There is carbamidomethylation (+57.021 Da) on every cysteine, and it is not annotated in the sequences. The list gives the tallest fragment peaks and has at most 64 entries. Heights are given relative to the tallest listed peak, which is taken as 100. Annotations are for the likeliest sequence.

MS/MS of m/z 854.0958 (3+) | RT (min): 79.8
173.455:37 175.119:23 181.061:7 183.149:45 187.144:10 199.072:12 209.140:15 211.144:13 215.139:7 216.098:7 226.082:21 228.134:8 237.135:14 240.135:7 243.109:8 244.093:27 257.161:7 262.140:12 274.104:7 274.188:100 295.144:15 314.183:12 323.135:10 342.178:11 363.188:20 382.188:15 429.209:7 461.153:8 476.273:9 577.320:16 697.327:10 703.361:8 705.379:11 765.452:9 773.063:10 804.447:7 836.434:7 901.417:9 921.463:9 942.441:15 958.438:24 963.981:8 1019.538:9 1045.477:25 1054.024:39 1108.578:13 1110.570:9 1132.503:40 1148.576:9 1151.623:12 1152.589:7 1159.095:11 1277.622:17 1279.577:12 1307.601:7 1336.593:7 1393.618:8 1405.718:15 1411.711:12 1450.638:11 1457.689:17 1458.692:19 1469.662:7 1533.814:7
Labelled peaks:
262.140,y2
363.188,y3
476.273,y4
577.320,y5
705.379,y6
804.447,y7
1019.538,y9
1148.576,y10
1277.622,y11
1405.718,y12
703.361,y12 2+
1533.814,y13
1054.024,y18 2+
1110.570,y19 2+
1159.095,y20 2+
773.063,y20 3+
244.093,b2
226.082,b2-H2O
323.135,b3-H2O
216.098,a2
342.178,internal NVQ
461.153,internal SEDE
Sequences that fit:
1. ENPISEDELKKEETNVQTLTDK: 99%
Mods: none
Calculated monoisotopic mass: 2559.2552 Da
Matched intensity: 31%
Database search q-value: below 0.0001
Protein's organism: Fusobacterium nucleatum

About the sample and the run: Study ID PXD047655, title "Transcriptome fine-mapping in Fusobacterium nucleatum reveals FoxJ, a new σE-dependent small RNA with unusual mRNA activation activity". The sample was taken from Fusobacterium nucleatum subsp. nucleatum ATCC 23726. Recorded for this sample: strain: ATCC 23726; material: cells; genome: NZ_CP028109.1. The proteins had been digested by trypsin. Data were collected with HCD fragmentation on Orbitrap Fusion.